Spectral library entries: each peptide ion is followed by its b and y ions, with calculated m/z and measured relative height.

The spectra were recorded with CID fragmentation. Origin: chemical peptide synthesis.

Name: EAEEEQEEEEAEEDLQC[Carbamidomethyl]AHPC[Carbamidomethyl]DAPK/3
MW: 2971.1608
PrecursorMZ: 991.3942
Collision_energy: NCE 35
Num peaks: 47
295.634 3 y_5++
315.203 8 y_3
330.130 2 b_3
344.160 3 y_6++
412.690 3 y_7++
430.230 2 y_4
448.208 1 y_8++
459.172 3 b_4
528.224 10 y_9++
588.215 5 b_5
590.260 6 y_5
592.253 9 y_10++
648.795 20 y_11++
687.313 25 y_6
716.273 12 b_6
770.830 19 y_13++
824.372 21 y_7
835.351 40 y_14++
845.316 23 b_7
870.869 57 y_15++
895.409 8 y_8
935.391 46 y_16++
974.359 39 b_8
999.912 20 y_17++
1055.440 31 y_9
1064.433 65 y_18++
1103.401 4 b_9
1128.955 85 y_19++
1143.435 7 b_19++
1191.961 4 b_20++
1192.984 100 y_20++
1232.444 8 b_10
1257.505 74 y_21++
1271.976 1 b_21++
1296.582 7 y_11
1303.481 11 b_11
1322.026 47 y_22++
1329.490 9 b_22++
1365.009 4 b_23++
1386.548 11 y_23++
1411.609 7 y_12
1413.535 4 b_24++
1422.066 1 y_24++
1540.652 1 y_13
1676.593 1 b_14
1789.677 1 b_15
1917.736 1 b_16

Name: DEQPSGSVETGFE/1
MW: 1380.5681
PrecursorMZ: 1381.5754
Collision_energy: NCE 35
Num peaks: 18
453.198 1 y_4
470.188 1 b_4
557.220 7 b_5
582.241 2 y_5
614.242 1 b_6
681.309 3 y_6
701.274 2 b_7
768.341 2 y_7
800.342 11 b_8
825.362 4 y_8
912.395 3 y_9
929.385 15 b_9
1009.447 100 y_10
1030.432 21 b_10
1087.454 12 b_11
1137.506 14 y_11
1234.522 46 b_12
1266.548 2 y_12

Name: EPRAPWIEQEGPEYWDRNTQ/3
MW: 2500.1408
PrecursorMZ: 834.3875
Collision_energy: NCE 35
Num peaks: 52
248.124 2 y_2
276.150 2 b_5++
317.151 1 y_5++
362.167 5 y_3
369.190 5 b_6++
383.204 2 b_3
410.191 6 y_6++
454.241 4 b_4
490.253 4 b_8++
491.723 5 y_7++
518.268 9 y_4
551.294 5 b_5
554.283 8 b_9++
556.244 2 y_8++
604.770 48 y_9++
618.804 12 b_10++
633.281 74 y_10++
633.295 74 y_5
647.315 26 b_11++
695.841 13 b_12++
697.802 16 y_11++
737.373 19 b_6
760.362 53 b_13++
761.831 100 y_12++
819.374 77 y_6
841.894 23 b_14++
850.457 32 b_7
882.895 12 y_14++
934.934 54 b_15++
975.935 5 y_15++
979.500 19 b_8
982.438 28 y_7
992.447 17 b_16++
1024.461 14 y_16++
1059.979 2 y_17++
1070.498 15 b_17++
1107.558 15 b_9
1111.480 6 y_8
1138.030 6 y_18++
1178.043 69 b_19++
1186.556 4 y_19++
1208.533 24 y_9
1236.601 15 b_10
1265.555 22 y_10
1293.622 18 b_11
1390.675 1 b_12
1394.597 6 y_11
1519.718 4 b_13
1522.656 4 y_12
1651.698 1 y_13
1682.781 1 b_14
1868.860 1 b_15

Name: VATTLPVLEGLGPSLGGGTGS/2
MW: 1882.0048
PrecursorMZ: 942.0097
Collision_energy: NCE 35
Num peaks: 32
272.160 1 b_3
321.140 1 y_4
373.208 1 b_4
378.162 1 y_5
435.183 7 y_6
486.292 23 b_5
548.267 4 y_7
583.345 1 b_6
635.299 1 y_8
682.413 14 b_7
732.352 47 y_9
789.374 93 y_10
795.497 9 b_8
902.458 10 y_11
924.540 35 b_9
959.479 56 y_12
981.562 5 b_10
1088.522 23 y_13
1094.646 66 b_11
1151.667 42 b_12
1201.606 47 y_14
1248.720 1 b_13
1300.674 2 y_15
1335.752 7 b_14
1397.727 100 y_16
1448.836 17 b_15
1505.857 4 b_16
1510.811 4 y_17
1562.879 4 b_17
1611.859 2 y_18
1619.900 3 b_18
1720.948 1 b_19